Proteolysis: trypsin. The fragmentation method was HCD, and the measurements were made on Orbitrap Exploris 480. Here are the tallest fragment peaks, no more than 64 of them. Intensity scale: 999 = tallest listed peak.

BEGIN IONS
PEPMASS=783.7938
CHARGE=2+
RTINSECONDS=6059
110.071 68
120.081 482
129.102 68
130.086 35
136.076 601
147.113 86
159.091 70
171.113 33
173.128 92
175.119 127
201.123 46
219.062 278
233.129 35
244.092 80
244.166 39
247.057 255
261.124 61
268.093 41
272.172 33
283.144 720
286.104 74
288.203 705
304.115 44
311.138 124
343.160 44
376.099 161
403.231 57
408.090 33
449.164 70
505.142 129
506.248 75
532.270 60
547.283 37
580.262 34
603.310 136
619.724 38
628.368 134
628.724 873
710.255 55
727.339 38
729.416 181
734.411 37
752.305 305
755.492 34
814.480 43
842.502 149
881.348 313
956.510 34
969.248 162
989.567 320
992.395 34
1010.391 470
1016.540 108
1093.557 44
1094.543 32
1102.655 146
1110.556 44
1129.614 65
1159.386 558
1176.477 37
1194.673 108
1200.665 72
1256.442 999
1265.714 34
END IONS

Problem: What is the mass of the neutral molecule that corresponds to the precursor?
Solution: Take the m/z, subtract 1.00728, multiply what remains by 2, and you get 1565.573 Da.

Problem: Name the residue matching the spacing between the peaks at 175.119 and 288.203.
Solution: Subtraction gives 113.084, which matches the residue mass of leucine or isoleucine (L/I) (113.084).

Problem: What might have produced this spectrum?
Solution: FYPC[+45.9877]EEC[+45.9877]AEDIR, high, 99%

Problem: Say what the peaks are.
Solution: {"F immonium": 120.08, "Y immonium": 136.08, "y1": 175.12, "int. PC[+45.9877]-CO": 219.06, "int. YP-CO": 233.13, "int. PC[+45.9877]": 247.06, "int. YP": 261.12, "a2": 283.14, "y2": 288.20, "b2": 311.14, "int. PC[+45.9877]E": 376.10, "y3": 403.23, "int. C[+45.9877]EE": 408.09, "int. PC[+45.9877]EE": 505.14, "y4": 532.27, "y5": 603.31, "y10-H2O++": 619.72, "y10++": 628.72, "y11++": 710.26, "y6": 752.31, "y7": 881.35, "y8": 1010.39, "y9": 1159.39, "y10": 1256.44}